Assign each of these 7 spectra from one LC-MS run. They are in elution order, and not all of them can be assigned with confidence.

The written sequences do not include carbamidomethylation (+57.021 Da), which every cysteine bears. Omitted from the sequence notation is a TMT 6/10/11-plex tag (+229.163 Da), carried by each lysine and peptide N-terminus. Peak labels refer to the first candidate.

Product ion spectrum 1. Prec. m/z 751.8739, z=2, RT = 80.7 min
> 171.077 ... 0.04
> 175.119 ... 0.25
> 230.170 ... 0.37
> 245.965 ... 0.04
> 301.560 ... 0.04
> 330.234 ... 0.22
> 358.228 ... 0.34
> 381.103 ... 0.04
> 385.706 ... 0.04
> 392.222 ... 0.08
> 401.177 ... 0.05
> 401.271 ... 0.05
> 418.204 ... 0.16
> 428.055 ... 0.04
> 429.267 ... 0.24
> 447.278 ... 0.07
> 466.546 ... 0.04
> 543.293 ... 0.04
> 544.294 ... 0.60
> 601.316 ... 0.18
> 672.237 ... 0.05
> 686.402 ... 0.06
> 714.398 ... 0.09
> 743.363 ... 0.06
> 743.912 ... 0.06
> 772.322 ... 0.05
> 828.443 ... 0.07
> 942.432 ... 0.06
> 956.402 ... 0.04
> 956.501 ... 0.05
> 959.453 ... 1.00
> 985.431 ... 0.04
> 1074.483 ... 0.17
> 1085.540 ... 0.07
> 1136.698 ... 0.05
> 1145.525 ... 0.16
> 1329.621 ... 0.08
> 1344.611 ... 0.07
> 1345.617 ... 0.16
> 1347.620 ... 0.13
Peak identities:
m/z 175.119: y1
m/z 230.170: whole tag
m/z 330.234: a1
m/z 358.228: b1
m/z 401.177: y3-NH3
m/z 401.271: a2
m/z 418.204: y3
m/z 429.267: b2
m/z 544.294: b3
m/z 601.316: b4
m/z 686.402: a5
m/z 714.398: b5
m/z 743.363: p-NH3^2
m/z 772.322: y6-NH3
m/z 828.443: b6
m/z 942.432: y8-NH3
m/z 956.501: b7
m/z 959.453: y8
m/z 1074.483: y9
m/z 1085.540: b8
m/z 1145.525: y10
Suggested sequence: QAN(deam)GLNQENER
Reliability: confident
Competing matches: n/a
Calculated monoisotopic mass: 1501.7324 Da
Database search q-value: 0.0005
From protein: Laminin subunit alpha-3 (LAMA3, Q16787)
Residues: 2051-2061
Precursor neutral mass: 1501.733 Da

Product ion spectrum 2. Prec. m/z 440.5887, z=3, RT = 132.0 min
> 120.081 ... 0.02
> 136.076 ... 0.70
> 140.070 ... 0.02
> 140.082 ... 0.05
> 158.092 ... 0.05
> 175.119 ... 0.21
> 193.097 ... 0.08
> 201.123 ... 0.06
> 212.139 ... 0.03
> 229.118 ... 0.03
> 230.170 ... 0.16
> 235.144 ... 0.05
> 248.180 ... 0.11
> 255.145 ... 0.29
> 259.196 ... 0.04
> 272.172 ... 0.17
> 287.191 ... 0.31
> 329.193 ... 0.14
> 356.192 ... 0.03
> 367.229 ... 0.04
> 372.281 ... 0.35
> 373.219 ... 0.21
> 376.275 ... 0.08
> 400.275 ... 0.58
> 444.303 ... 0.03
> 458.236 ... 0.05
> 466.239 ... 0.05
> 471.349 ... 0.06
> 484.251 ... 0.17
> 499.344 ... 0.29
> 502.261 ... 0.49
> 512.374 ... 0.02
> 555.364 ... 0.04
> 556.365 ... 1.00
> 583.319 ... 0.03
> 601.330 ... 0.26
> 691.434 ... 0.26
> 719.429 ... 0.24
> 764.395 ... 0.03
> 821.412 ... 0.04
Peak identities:
m/z 136.076: imm(Y)
m/z 158.092: y1-NH3
m/z 175.119: y1
m/z 201.123: VE-CO internal
m/z 229.118: VE internal
m/z 230.170: whole tag
m/z 255.145: y2-NH3
m/z 259.196: a1
m/z 272.172: y2
m/z 287.191: b1
m/z 356.192: y3-NH3
m/z 372.281: a2
m/z 373.219: y3
m/z 400.275: b2
m/z 471.349: a3
m/z 484.251: y4-H2O
m/z 499.344: b3
m/z 502.261: y4
m/z 556.365: b4
m/z 583.319: y5-H2O
m/z 601.330: y5
m/z 691.434: a5
m/z 719.429: b5
m/z 764.395: y6
m/z 821.412: y7
Suggested sequence: GIVGYVETPR
Reliability: confident
Competing matches: n/a
Calculated monoisotopic mass: 1318.7448 Da
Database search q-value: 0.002
From protein: Large ribosomal subunit protein uL3 (RPL3, P39023)
Residues: 88-97
Precursor neutral mass: 1318.744 Da

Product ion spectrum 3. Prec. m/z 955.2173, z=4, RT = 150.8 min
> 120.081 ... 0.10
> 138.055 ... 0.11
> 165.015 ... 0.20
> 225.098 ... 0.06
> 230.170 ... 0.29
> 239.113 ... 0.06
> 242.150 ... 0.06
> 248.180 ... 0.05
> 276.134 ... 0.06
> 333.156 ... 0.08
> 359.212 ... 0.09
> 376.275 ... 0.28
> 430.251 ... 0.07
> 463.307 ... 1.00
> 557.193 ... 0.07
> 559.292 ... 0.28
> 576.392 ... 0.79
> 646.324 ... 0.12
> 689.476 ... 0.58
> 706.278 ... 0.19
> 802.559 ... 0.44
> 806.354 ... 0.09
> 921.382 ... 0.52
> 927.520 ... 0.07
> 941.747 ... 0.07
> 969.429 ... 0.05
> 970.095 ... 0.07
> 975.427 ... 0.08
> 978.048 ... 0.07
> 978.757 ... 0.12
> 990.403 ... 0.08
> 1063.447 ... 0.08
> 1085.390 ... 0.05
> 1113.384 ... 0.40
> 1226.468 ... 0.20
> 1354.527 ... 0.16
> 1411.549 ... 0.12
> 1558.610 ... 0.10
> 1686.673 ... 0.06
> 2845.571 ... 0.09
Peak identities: no ion series assigned
Suggested sequence: unknown
Precursor neutral mass: 3816.840 Da

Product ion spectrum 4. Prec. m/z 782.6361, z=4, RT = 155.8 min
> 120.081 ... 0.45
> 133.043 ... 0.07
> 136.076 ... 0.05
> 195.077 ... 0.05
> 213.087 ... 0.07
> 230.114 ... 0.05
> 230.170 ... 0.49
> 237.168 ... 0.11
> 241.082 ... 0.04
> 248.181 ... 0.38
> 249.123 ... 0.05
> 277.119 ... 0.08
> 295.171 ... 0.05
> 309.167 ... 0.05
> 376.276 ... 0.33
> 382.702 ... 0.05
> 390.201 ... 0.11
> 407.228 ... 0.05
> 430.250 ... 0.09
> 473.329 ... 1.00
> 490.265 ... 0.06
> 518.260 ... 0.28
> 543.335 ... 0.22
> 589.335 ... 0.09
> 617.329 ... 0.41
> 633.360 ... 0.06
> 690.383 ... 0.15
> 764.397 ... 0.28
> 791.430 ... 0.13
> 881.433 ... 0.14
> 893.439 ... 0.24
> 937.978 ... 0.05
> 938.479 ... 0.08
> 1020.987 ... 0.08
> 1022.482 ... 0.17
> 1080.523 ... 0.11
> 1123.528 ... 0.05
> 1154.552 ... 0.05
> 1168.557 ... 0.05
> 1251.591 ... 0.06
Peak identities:
m/z 120.081: imm(F)
m/z 133.043: imm(C(cam))
m/z 136.076: imm(Y)
m/z 230.114: TQ internal
m/z 230.170: whole tag
m/z 237.168: y2^2
m/z 249.123: FT internal
m/z 277.119: FE internal
m/z 376.276: y1
m/z 390.201: b1
m/z 473.329: y2
m/z 490.265: a2
m/z 518.260: b2
m/z 589.335: a3
m/z 617.329: b3
m/z 633.360: y3
m/z 690.383: y4
m/z 764.397: b4
m/z 791.430: y5
m/z 881.433: y13^2
m/z 893.439: b5
m/z 937.978: y14^2
m/z 938.479: y14^2+i
m/z 1020.987: b15^2
m/z 1022.482: b6
m/z 1123.528: b7
m/z 1251.591: b8
Suggested sequence: CQVFEETQIGGERYNFFTGCPK picked at isotope +2
Reliability: confident
Competing matches: n/a
Calculated monoisotopic mass: 3124.5152 Da
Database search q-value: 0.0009
From protein: T-complex protein 1 subunit eta (CCT7, Q99832)
Residues: 345-366
Precursor neutral mass: 3126.515 Da (M+2 peak)

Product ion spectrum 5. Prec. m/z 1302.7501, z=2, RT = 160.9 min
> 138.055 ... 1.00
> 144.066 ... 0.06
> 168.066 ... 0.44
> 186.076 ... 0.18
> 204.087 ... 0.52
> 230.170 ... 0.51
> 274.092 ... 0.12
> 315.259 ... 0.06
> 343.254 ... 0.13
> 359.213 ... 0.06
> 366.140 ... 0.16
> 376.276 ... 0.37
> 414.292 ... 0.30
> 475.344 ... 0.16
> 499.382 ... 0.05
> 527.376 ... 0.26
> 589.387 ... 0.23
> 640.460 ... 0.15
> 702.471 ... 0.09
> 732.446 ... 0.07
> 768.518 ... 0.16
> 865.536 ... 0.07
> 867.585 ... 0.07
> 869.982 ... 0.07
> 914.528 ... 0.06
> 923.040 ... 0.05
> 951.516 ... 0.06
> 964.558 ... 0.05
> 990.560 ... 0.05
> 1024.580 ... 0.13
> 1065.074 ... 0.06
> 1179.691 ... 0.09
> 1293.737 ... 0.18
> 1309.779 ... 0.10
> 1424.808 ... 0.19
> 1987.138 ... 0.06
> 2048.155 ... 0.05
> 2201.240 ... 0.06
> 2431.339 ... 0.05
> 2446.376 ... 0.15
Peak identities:
m/z 230.170: whole tag
m/z 315.259: a1
m/z 343.254: b1
m/z 376.276: y1
m/z 414.292: b2
m/z 475.344: y2
m/z 499.382: a3
m/z 527.376: b3
m/z 589.387: y3
m/z 640.460: b4
m/z 702.471: y4
m/z 768.518: b5
m/z 865.536: y5
m/z 867.585: b6
m/z 869.982: b14^2
m/z 951.516: b15^2
m/z 1065.074: b17^2
m/z 1179.691: y8
m/z 1293.737: p-NH3^2
m/z 1309.779: b10
m/z 1424.808: b11
Suggested sequence: LAILQVGNRDDSNLYINVK picked at isotope +1
Reliability: confident
Competing matches: n/a
Calculated monoisotopic mass: 2602.4848 Da
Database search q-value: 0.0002
From protein: C-1-tetrahydrofolate synthase, cytoplasmic (MTHFD1, P11586)
Residues: 38-56
Precursor neutral mass: 2603.486 Da (M+1 peak)

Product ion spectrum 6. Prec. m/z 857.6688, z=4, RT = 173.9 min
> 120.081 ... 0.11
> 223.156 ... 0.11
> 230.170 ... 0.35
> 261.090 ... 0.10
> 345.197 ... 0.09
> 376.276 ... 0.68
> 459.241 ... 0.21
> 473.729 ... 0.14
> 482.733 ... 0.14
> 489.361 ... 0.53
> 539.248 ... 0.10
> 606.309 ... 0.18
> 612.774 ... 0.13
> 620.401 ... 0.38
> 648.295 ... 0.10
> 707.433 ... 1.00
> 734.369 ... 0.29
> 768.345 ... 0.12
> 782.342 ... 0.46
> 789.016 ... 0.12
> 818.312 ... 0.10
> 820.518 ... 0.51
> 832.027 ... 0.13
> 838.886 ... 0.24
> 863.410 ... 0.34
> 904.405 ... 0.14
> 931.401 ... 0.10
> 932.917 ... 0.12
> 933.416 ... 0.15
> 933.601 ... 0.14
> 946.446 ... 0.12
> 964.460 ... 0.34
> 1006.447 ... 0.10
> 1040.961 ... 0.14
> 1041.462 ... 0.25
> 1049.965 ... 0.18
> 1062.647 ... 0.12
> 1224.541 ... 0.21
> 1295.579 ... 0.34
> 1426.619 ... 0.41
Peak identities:
m/z 120.081: imm(F)
m/z 230.170: whole tag
m/z 261.090: ME internal
m/z 345.197: b1
m/z 376.276: y1
m/z 459.241: b2
m/z 489.361: y2
m/z 606.309: b3
m/z 620.401: y3
m/z 707.433: y4
m/z 734.369: b4
m/z 782.342: b11^2
m/z 789.016: b18^3
m/z 820.518: y5
m/z 832.027: b19^3
m/z 838.886: b12^2
m/z 863.410: b5
m/z 904.405: b13^2
m/z 932.917: b14^2
m/z 933.416: b14^2+i
m/z 933.601: y6
m/z 946.446: b6-H2O
m/z 964.460: b6
m/z 1006.447: b15^2
m/z 1040.961: b16-H2O^2
m/z 1041.462: b16-NH3^2
m/z 1049.965: b16^2
m/z 1062.647: y7
m/z 1224.541: b8
m/z 1295.579: b9
m/z 1426.619: b10
Suggested sequence: DNFQETMEAMHIMGFSHEEILSMLK picked at isotope +1
Reliability: confident
Competing matches: n/a
Calculated monoisotopic mass: 3425.6534 Da
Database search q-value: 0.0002
From protein: Myosin-10 (MYH10, P35580)
Residues: 324-348
Precursor neutral mass: 3426.646 Da (M+1 peak)

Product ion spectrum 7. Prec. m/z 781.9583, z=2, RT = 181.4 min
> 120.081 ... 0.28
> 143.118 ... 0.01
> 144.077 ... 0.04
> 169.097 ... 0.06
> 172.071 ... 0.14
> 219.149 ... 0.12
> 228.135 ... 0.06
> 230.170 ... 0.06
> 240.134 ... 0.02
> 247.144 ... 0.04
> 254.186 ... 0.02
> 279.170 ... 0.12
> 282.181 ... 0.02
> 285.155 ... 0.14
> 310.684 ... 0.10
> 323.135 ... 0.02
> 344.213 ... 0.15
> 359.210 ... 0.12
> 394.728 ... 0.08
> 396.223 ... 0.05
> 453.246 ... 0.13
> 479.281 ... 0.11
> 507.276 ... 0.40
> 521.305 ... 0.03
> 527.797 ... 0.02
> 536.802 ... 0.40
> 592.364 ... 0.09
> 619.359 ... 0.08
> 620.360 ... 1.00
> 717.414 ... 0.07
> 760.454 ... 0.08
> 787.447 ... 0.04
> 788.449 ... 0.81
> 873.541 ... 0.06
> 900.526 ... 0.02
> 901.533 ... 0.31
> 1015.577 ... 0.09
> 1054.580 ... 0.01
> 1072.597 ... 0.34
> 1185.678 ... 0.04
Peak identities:
m/z 120.081: imm(F)
m/z 144.077: NG-CO internal
m/z 169.097: PA internal
m/z 172.071: NG internal
m/z 219.149: VF-CO internal
m/z 228.135: IN internal
m/z 230.170: whole tag
m/z 247.144: VF internal
m/z 279.170: y2
m/z 282.181: LPA internal
m/z 285.155: ING internal
m/z 344.213: b1
m/z 396.223: PAIN internal
m/z 453.246: PAING internal
m/z 479.281: a2
m/z 507.276: b2
m/z 592.364: a3
m/z 620.360: b3
m/z 717.414: b4
m/z 760.454: a5
m/z 788.449: b5
m/z 873.541: a6
m/z 901.533: b6
m/z 1015.577: b7
m/z 1054.580: b8-H2O
m/z 1072.597: b8
m/z 1185.678: b9
Suggested sequence: NYLPAINGIVFL
Reliability: confident
Competing matches: n/a
Calculated monoisotopic mass: 1561.9071 Da
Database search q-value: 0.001
Precursor neutral mass: 1561.902 Da

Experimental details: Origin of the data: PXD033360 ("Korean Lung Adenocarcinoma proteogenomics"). organism=Homo sapiens. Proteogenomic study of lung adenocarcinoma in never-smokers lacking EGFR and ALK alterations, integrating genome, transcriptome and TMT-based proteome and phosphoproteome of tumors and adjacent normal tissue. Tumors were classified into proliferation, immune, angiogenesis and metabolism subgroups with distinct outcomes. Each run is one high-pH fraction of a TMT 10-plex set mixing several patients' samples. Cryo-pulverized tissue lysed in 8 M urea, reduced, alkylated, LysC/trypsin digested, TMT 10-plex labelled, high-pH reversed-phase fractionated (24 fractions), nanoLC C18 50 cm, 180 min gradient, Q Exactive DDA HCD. Experimental condition: material: lung tissue; clinical group: never-smoker lung adenocarcinoma without EGFR or ALK alteration; extract: tryptic peptides, high-pH reversed-phase fraction, global proteome; fraction: 23. Proteolysis was carried out with trypsin. Tandem mass spectra were obtained on Q Exactive by means of HCD fragmentation.